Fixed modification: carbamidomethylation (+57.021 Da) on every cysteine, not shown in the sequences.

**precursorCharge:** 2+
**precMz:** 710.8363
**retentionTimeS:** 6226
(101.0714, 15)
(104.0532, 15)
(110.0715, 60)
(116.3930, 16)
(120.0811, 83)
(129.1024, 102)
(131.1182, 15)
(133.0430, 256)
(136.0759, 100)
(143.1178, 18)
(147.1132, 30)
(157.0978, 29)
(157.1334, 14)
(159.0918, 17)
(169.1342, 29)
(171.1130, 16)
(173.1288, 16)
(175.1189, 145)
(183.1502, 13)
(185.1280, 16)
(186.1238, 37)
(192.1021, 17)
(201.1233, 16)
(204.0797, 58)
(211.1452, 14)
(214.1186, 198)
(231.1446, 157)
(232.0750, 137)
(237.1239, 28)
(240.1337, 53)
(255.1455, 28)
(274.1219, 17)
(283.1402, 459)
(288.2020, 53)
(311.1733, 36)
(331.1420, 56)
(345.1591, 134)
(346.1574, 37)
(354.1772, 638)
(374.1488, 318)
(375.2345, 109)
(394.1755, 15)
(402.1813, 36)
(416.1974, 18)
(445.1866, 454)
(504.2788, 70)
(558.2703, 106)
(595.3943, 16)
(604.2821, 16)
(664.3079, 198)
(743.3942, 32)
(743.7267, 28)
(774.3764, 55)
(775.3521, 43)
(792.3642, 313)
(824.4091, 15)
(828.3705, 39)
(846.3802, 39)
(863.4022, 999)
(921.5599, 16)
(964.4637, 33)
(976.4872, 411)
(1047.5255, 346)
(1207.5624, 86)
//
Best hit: [+43.0058]-GLCAIAQCESLR [very likely]
Elemental formula: C56H97N19O20S2; Share of listed intensity explained: 66%; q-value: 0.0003; Protein: 40S ribosomal protein S3 (NEMVEDRAFT_v1g158071, A7RFX1); Location: 95-106; Neutral mass: 1419.658 Da; Order not shown by the fragments: G1-L2
Marked peaks: {"Q immonium": 101.07, "C(cam) immonium": 133.04, "internal-AI-CO": 157.13, "internal-SL-CO": 173.13, "y1": 175.12, "internal-AI": 185.13, "a2": 186.12, "internal-SL": 201.12, "internal-CA-CO": 204.08, "b2": 214.12, "internal-CA": 232.08, "internal-LC": 274.12, "y2": 288.20, "internal-LCA": 345.16, "a3": 346.16, "b3": 374.15, "y3": 375.23, "internal-CAIA": 416.20, "b4": 445.19, "y4": 504.28, "b5": 558.27, "y10^2+": 604.28, "y5": 664.31, "y6": 792.36, "y7-NH3": 846.38, "y7": 863.40, "y8": 976.49, "y9": 1047.53, "y10": 1207.56}

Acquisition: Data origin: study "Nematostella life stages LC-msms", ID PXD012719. The sample is from Nematostella vectensis. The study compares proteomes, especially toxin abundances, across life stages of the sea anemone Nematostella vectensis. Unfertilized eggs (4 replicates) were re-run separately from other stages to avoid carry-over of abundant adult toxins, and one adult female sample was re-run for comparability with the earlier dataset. For digestion, trypsin was used. Note that the data were acquired on Q Exactive with HCD fragmentation.